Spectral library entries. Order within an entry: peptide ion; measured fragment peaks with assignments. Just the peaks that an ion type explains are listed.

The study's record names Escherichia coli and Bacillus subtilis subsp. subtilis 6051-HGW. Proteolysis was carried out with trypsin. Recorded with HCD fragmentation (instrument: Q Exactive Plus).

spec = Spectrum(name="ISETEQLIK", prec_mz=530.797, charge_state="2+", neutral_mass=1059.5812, msms={84.081: (3, "K-NH3 immonium"), 86.097: (100, "L/I immonium"), 102.055: (3, "E immonium"), 129.102: (7, "y(1)-H2O"), 130.086: (3, "y(1)-NH3"), 147.113: (10, "y(1)"), 173.128: (26, "a(2)"), 183.113: (2, "b(2)-H2O"), 201.124: (17, "b(2)"), 260.198: (3, "y(2)"), 312.154: (2, "b(3)-H2O"), 373.281: (3, "y(3)"), 501.343: (2, "y(4)"), 630.379: (2, "y(5)"), 670.302: (2, "b(6)-H2O"), 731.422: (11, "y(6)"), 842.459: (2, "y(7)-H2O"), 860.467: (7, "y(7)"), 947.503: (16, "y(8)")})
Conf.: confident, 99%

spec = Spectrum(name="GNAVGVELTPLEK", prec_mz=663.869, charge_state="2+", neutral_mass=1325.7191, msms={129.102: (20, "y(1)-H2O"), 147.113: (14, "y(1)"), 155.045: (8, "b(2)-NH3"), 172.071: (60, "b(2)"), 243.109: (96, "b(3)"), 314.180: (7, "a(4)"), 325.150: (7, "b(4)-NH3"), 342.173: (8, "b(4)"), 382.171: (15, "b(5)-NH3"), 486.292: (76, "y(4)"), 587.337: (22, "y(5)"), 700.423: (9, "y(6)"), 811.452: (6, "y(7)-H2O"), 829.464: (48, "y(7)"), 928.531: (17, "y(8)"), 985.558: (100, "y(9)"), 1084.612: (14, "y(10)")})
Conf.: confident, 99%

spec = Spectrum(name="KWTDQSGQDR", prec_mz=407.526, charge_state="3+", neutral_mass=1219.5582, msms={88.040: (12, "D immonium"), 101.071: (11, "Q immonium"), 159.092: (21, "W immonium"), 175.119: (62, "y(1)"), 273.120: (9, "y(2)-NH3"), 288.134: (6, "internal WT"), 290.145: (36, "y(2)"), 298.156: (26, "b(2)-NH3"), 315.183: (11, "b(2)"), 401.175: (18, "y(3)-NH3"), 416.226: (6, "b(3)"), 418.204: (44, "y(3)"), 458.200: (20, "y(4)-NH3"), 475.225: (100, "y(4)"), 531.257: (48, "b(4)"), 562.258: (77, "y(5)"), 673.289: (8, "y(6)-NH3")})
Conf.: confident, 99%

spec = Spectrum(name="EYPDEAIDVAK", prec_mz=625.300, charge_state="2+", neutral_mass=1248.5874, msms={129.103: (18, "y(1)-H2O"), 136.076: (11, "Y immonium"), 147.113: (18, "y(1)"), 157.134: (11, "internal AI-CO"), 185.093: (8, "internal PD-CO"), 185.129: (7, "internal AI"), 213.087: (33, "internal PD"), 265.118: (63, "a(2)"), 275.102: (5, "b(2)-H2O"), 293.112: (7, "b(2)"), 342.131: (8, "internal PDE"), 413.163: (6, "internal PDEA"), 432.244: (10, "y(4)"), 479.248: (100, "y(9) 2+"), 545.333: (7, "y(5)"), 616.365: (24, "y(6)"), 641.277: (8, "internal PDEAID"), 745.402: (11, "y(7)"), 860.439: (40, "y(8)"), 957.490: (43, "y(9)")})
Conf.: confident, 99%